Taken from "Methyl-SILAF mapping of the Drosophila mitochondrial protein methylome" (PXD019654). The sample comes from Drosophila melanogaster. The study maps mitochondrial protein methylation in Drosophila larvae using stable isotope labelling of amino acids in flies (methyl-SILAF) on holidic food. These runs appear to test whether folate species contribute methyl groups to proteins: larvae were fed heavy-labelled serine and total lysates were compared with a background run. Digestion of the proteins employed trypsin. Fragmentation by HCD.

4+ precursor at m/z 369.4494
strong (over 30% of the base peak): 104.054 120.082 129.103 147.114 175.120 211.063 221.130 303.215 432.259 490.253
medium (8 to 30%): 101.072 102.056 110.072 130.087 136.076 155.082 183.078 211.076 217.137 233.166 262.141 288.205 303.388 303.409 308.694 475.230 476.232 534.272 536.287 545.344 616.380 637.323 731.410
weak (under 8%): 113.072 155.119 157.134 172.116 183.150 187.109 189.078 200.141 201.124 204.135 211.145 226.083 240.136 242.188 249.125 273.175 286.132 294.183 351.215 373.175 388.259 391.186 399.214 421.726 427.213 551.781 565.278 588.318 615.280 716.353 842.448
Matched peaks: [(175.120, "y1"), (303.215, "y2"), (432.259, "y3"), (545.344, "y4"), (273.175, "y4^2"), (616.380, "y5"), (308.694, "y5^2"), (731.410, "y6"), (551.781, "y9^2"), (842.448, "y7-NH3"), (421.726, "y7-NH3^2"), (217.137, "a2"), (101.072, "imm. Q"), (102.056, "imm. E"), (104.054, "imm. M")]
Candidate peptides:
1. MLKENQDALEKR 99%
PTMs: none
Precursor error: +5.1 ppm
Neutral mass: 1473.768 Da
Stretches of unproven order: M1-K3, E4-Q6